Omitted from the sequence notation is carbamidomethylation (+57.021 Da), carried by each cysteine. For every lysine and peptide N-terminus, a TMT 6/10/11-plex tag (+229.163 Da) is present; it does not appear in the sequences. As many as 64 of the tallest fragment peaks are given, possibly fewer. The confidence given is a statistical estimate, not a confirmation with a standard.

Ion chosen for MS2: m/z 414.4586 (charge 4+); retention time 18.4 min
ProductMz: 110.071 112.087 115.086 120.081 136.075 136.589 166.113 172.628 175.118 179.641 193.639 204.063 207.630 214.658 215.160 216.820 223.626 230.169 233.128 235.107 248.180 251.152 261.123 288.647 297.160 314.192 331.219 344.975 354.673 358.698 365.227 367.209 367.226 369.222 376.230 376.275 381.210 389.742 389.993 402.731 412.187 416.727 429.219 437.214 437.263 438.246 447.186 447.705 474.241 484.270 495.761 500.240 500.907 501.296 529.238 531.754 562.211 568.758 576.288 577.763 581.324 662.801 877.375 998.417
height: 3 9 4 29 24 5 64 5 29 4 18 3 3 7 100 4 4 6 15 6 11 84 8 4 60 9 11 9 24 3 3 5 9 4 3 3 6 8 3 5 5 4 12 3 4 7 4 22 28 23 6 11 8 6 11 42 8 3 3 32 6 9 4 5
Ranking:
1. RDPYADDFDRR	99%
Modifications: only the fixed ones | Monoisotopic mass: 1653.8062 Da | Explained intensity: 72% | Bonds covered: 10 of 10 | Protein: Protein transport protein sec16 (sec16a, A0A8M3B225) | Protein's organism: Danio rerio | Observed mass: 1653.805 Da | Order not fixed by the main ion series: none
Peak assignments:
112.087,imm. R-NH3
120.081,imm. F
136.075,imm. Y
166.113,y(2)^2
175.118,y(1)
193.639,b(1)^2
223.626,y(3)^2
230.169,intact tag
233.128,internal PY-CO
235.107,internal YA
251.152,b(2)^2
261.123,internal PY
288.647,y(4)-NH3^2
297.160,y(4)^2
314.192,y(2)-NH3
331.219,y(2)
354.673,y(5)^2
381.210,b(4)^2
412.187,y(6)^2
416.727,b(5)^2
429.219,y(3)-NH3
447.186,internal DPYA
447.705,y(7)^2
474.241,b(6)^2
484.270,b(2)-NH3
501.296,b(2)
529.238,y(8)^2
531.754,b(7)^2
562.211,internal PYADD
568.758,y(9)-H2O^2
576.288,y(4)-NH3
577.763,y(9)^2
581.324,b(3)-NH3
662.801,b(9)^2
877.375,y(7)-NH3

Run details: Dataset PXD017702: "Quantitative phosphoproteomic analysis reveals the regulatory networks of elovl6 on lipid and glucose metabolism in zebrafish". organism=Danio rerio. The study asks how loss of the fatty acid elongase elovl6 rewires lipid and glucose metabolism in zebrafish liver. Livers of wild-type and elovl6 knockout fish (three fish pooled per sample, three samples per genotype) were analysed by transcriptomics, TMT proteomics and TMT phosphoproteomics. These runs are high-pH fractions of one TMT-labelled, phosphopeptide-enriched pool holding both genotypes. Recorded for this sample: material: liver; extract: IMAC phosphopeptide enrichment; tmt mix: wild type and elovl6 knockout livers. The proteins underwent trypsin digestion. Mass spectrometer Q Exactive Plus, fragmentation HCD.